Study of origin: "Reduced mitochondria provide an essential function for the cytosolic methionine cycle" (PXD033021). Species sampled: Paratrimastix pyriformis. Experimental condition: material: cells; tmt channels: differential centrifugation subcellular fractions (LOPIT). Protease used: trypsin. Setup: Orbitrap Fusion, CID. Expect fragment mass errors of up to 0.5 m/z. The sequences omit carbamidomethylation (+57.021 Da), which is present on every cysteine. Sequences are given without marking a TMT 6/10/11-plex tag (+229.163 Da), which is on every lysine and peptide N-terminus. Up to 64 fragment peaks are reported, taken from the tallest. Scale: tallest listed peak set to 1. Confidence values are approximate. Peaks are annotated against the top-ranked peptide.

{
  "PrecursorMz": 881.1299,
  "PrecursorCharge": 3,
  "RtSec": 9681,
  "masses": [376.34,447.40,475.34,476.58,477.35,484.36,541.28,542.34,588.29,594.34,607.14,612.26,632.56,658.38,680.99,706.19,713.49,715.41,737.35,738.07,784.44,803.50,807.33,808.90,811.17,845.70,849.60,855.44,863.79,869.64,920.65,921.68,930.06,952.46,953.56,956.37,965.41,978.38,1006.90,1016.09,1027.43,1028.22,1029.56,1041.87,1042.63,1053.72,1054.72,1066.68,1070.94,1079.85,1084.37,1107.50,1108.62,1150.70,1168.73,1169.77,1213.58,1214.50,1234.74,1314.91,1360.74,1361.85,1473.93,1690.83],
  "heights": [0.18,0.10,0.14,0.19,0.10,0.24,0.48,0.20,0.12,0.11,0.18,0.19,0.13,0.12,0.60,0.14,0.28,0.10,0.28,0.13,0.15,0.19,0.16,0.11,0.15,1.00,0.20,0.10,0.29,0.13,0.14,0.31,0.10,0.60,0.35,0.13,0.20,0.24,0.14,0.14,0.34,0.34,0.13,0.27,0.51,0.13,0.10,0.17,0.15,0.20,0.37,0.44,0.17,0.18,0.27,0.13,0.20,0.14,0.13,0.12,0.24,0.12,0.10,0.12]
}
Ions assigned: {"484.36": "y4", "541.28": "y5 +G", "713.49": "y7 +TA", "784.44": "y8 +A", "855.44": "y9 +A", "952.46": "y10 +P", "1053.72": "y11 +T", "1690.83": "y16", "1066.68": "b8", "1213.58": "b9 +F", "1360.74": "b10 +F", "680.99": "b10++", "737.35": "b11++ +I", "845.70": "b13++ +DT", "1079.85": "b19++", "594.34": "y6-H2O", "632.56": "y13-H2O++", "920.65": "b15-H2O++", "1168.73": "y12 or b21-H2O++", "542.34": "y5 13C", "953.56": "y10 13C", "1054.72": "y11 13C", "1214.50": "b9 13C", "1361.85": "b10 13C"}
Sequences that fit:
1. IDFTSSADFFIDTPAATAGPVIR, probability 99%
Mods: only the fixed ones
Chemical formula: C118[13C]4H186N27[15N]O37
Monoisotopic mass: 2640.3638 Da
Precursor error: +1.5 ppm
Bond coverage: 12 of 22
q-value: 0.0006
Source protein: LBP / BPI / CETP family (PAPYR_11343, A0ABQ8U412)
Position in protein: 109-131
Residues whose order the peaks leave open: I1-A7, T17-A18, P20-R23